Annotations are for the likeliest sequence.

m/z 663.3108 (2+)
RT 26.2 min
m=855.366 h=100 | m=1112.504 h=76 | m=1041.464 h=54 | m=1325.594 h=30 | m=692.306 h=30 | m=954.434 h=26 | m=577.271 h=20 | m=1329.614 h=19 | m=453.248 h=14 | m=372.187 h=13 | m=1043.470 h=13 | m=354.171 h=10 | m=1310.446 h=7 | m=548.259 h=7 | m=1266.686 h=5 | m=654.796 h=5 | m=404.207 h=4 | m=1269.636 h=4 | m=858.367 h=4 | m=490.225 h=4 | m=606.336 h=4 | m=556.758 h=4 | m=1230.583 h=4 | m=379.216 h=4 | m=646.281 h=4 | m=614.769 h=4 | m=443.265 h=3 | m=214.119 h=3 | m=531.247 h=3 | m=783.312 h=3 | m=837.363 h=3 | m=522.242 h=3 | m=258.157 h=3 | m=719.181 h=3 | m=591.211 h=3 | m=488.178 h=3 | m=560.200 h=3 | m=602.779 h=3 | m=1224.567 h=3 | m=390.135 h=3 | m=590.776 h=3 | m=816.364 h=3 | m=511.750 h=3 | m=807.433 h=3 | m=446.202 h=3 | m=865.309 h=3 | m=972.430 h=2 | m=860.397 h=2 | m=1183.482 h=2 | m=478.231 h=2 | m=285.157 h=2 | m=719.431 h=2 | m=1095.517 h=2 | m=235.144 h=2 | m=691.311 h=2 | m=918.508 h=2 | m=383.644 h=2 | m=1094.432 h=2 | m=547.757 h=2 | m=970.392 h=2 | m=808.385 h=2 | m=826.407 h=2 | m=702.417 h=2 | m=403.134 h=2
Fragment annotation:
577.271	y5
692.306	y6
855.366	y7
954.434	y8
1041.464	y9
1112.504	y10
556.758	y10^2
214.119	b2
285.157	b3
372.187	b4
837.363	y7-18
547.757	y10-18^2
354.171	b4-18
453.248	b5-18
654.796	parent-17^2
Plausible peptides:
1. NVASVYDSSMPR | 99%
Mods: none | Calculated mass: 1324.6082 Da | Intensity explained: 64% | Cleavages seen: 6 of 11 | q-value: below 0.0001 | From protein: Heavy metal efflux pump, CzcA family (Fjoh_2731, A5FGC2) | Protein's organism: Flavobacterium johnsoniae | Order not fixed by the main ion series: N1-V2, S8-R12

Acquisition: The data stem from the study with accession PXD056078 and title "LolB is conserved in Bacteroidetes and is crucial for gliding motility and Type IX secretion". Species: Flavobacterium johnsoniae. The proteins were cleaved with trypsin. Acquisition was done on timsTOF Pro.